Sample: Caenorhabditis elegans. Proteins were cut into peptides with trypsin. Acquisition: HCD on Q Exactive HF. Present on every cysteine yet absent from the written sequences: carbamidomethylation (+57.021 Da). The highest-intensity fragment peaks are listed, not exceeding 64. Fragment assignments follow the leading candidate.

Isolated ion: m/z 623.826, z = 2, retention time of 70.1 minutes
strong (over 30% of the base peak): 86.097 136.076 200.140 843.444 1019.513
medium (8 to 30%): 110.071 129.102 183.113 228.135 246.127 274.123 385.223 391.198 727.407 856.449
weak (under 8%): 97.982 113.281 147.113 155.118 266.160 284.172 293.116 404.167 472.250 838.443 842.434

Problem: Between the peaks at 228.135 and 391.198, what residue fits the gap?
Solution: gap=163.063; residue=tyrosine (Y); residue mass=163.063

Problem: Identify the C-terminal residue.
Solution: That is lysine (K).

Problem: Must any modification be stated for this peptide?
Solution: No.

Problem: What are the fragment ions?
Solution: a2 200.140 | y8 1019.513 | immonium Y 136.076 | immonium L/I 86.097 | immonium H 110.071 | b2 228.135 | y6 727.407 | y1-H2O 129.102 | y7 856.449 | y3 385.223 | b3 391.198 | y2 284.172 | y7-H2O 838.443 | y2-H2O 266.160 | y1 147.113 | internal YE 293.116

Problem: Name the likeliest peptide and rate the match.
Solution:
#1 NLYETQLTHK (very strong, 99%)

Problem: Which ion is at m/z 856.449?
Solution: m/z 856.449 corresponds to y7, i.e. the last 7 residues (ETQLTHK), charge 1+.